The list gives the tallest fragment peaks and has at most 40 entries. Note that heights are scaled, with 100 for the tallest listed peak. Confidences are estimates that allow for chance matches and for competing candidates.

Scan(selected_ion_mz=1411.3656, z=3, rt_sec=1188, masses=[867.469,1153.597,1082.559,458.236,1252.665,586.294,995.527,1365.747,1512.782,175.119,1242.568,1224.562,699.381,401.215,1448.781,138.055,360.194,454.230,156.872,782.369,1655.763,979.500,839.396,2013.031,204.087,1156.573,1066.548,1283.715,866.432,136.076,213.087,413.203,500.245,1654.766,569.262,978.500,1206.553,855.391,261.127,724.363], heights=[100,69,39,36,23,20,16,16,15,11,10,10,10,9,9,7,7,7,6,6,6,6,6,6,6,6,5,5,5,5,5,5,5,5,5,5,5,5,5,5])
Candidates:
1. YTLSYTSGPQGSPLSDPDIQITGNNIM[+15.9949]LVASQPALQGPER (good)
Mods: oxidation on M27
Elemental formula: C183H291N49O64S
Theoretical neutral mass: 4231.0743 Da
Share of listed intensity explained: 84%
Cleavages seen: 14 of 39
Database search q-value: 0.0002
Neutral mass: 4231.075 Da
Matched peaks: 136.076 immonium Y, 175.119 y1, 213.087 internal DP, 261.127 internal IM[+15.9949], 360.194 b3-H2O, 401.215 y3, 413.203 internal PLSD, 454.230 internal PDIQ, 458.236 y4, 586.294 y5, 699.381 y6, 855.391 b8-H2O, 867.469 y8, 978.500 y9-NH3, 995.527 y9, 1082.559 y10, 1153.597 y11, 1224.562 b12-H2O, 1242.568 b12, 1252.665 y12, 1365.747 y13, 1448.781 y14-CH4SO, 1512.782 y14, 1654.766 b16, 1655.763 b16 isotope

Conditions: Single run from the rat cardiomyoblast cell line H9c2, labelled GA. Recorded for this sample: strain: H9c2. Proteins were subjected to digestion with trypsin. Fragmentation mode: HCD.